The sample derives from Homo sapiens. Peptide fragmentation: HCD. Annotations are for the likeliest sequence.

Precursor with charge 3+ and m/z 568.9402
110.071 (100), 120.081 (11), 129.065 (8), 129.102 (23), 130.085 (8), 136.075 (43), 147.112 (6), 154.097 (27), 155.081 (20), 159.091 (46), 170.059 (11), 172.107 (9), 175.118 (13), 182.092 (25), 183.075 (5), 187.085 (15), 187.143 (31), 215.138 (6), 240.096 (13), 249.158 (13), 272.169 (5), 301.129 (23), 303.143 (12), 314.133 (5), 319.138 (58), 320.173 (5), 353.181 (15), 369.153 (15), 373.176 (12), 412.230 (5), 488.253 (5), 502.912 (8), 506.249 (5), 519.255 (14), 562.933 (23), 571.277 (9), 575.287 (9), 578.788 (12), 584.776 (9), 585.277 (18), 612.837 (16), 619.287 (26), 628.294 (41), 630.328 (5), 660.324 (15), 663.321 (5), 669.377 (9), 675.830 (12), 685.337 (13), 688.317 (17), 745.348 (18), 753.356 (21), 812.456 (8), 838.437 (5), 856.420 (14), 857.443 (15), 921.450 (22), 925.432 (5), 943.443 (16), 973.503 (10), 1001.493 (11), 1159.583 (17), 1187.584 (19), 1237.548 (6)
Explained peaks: y2 = 319.138, y4 = 519.255, y6 = 745.348, y6^2 = 373.176, y10^2 = 578.788, y11^2 = 660.324, y12^2 = 753.356, b5^2 = 353.181, y2-H2O = 301.129, b2-H2O = 182.092, b2-NH3 = 183.075, b3-NH3 = 369.153, b5-NH3 = 688.317, b8-NH3 = 943.443, b10-H2O^2 = 584.776, b10-NH3^2 = 585.277, b11-H2O^2 = 628.294, b12-NH3^2 = 685.337, a2 = 172.107, prec-H2O^3 = 562.933, internal SPE = 314.133, internal YR = 320.173, internal RPAS = 412.230, internal WYR = 506.249, immonium H = 110.071, immonium Y = 136.075, immonium W = 159.091
Top hit: QAWYRPASPESLHY (prob. 99%)
Monoisotopic mass: 1703.8056 Da; Explained intensity: 56%; Backbone bonds with an ion: 7 of 13; Source protein: Carbohydrate sulfotransferase 14 (CHST14, Q8NCH0); Position in protein: 325-338; Taxon: Homo sapiens; Observed mass: 1703.799 Da; Order taken from the database: Q1-A2, P6-S8, P9-E10, S11-L12, H13-Y14